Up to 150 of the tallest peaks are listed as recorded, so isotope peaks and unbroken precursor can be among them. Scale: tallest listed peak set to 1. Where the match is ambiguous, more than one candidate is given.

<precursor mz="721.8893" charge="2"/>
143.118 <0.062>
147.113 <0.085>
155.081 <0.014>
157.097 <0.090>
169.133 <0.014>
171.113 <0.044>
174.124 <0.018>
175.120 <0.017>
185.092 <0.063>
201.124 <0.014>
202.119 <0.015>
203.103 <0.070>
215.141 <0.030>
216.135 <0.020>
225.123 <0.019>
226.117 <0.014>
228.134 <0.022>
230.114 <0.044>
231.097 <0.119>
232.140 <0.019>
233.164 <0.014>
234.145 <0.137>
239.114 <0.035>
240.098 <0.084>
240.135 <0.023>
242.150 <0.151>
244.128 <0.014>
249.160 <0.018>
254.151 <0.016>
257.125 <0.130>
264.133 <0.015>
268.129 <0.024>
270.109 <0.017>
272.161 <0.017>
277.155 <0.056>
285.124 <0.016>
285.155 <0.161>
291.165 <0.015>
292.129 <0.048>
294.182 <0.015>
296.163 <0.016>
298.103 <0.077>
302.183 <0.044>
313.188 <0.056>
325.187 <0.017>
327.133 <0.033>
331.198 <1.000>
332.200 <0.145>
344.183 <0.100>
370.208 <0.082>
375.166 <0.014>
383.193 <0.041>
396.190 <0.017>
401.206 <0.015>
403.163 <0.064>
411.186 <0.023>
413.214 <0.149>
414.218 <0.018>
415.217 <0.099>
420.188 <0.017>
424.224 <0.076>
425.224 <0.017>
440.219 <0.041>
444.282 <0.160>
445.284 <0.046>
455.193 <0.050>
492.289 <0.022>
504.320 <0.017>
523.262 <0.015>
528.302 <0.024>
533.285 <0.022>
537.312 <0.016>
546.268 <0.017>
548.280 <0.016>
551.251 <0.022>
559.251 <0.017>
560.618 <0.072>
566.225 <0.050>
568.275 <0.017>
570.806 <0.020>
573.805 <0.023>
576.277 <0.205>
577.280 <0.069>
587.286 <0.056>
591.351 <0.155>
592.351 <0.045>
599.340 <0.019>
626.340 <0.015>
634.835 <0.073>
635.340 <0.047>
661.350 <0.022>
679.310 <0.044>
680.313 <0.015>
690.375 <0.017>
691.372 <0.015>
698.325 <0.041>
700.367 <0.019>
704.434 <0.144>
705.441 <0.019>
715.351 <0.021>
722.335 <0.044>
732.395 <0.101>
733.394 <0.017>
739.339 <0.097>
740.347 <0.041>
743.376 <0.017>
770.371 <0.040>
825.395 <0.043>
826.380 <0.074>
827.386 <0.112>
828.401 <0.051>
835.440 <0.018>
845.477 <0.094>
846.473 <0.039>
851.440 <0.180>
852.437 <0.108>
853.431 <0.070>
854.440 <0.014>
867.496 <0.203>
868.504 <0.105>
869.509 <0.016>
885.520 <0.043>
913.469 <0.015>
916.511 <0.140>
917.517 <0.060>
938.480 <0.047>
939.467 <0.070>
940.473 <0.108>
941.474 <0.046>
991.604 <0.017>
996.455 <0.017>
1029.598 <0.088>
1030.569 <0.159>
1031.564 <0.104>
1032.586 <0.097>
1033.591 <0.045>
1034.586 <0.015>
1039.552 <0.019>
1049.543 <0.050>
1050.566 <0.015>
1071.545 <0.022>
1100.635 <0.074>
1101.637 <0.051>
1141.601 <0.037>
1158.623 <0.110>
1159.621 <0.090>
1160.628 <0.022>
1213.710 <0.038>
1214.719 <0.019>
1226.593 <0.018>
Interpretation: [+43.0058]-LQQYYIFIPSK
Match confidence: 0.99
PTMs: carbamylation on the N-terminus; Mass error: +2.4 ppm; Cleavages seen: 10 of 10; From protein: Probable ATP-dependent RNA helicase DDX47 (DDX47, Q9H0S4); Protein's organism: Homo sapiens; Precursor neutral mass: 1441.764 Da; Residues the ladder does not order: none
Peak annotations:
ion	m/z
y_3	331.20
b_4	576.28
y_7	867.50
b_2	285.16
y_4	444.28
y_8	1030.57
y_5	591.35
b_3	413.21
y_3 isotope	332.20
y_6	704.43
y_2	234.15
int. QQ	257.13
y_9	1158.62
y_7 isotope	868.50
y_8 isotope	1031.56
b_5	739.34
y_9 isotope	1159.62
b_1	157.10
y_1	147.11
int. YIF	424.22
y_10-H2O++	634.84
b_4 isotope	577.28
int. PS	185.09
y_3-H2O	313.19
int. YYIF	587.29
int. YI	277.16
int. QYY	455.19
int. QY	292.13
y_10-H2O++ isotope	635.34
y_4 isotope	445.28
y_5 isotope	592.35
int. YYI	440.22
b_5 isotope	740.35
y_9-NH3	1141.60
int. YY	327.13
b_2-NH3	268.13
y_9 2nd isotope	1160.63
y_2-H2O	216.14
y_9-H2O++	570.81
y_6 isotope	705.44
b_3 isotope	414.22
int. YI-CO	249.16
b_3-NH3	396.19
b_4-NH3	559.25
int. QQY	420.19
int. QYYI	568.28
int. YIF isotope	425.22
y_7 2nd isotope	869.51
a_4	548.28
int. QY-CO	264.13

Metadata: Source species: Homo sapiens. Conditions of this sample: strain: NB4; material: cells; medium: RPMI-1640; method: label-free nanoLC-MS/MS, Q Exactive, Top10 HCD. Digestion was done with trypsin. Fragmented using HCD.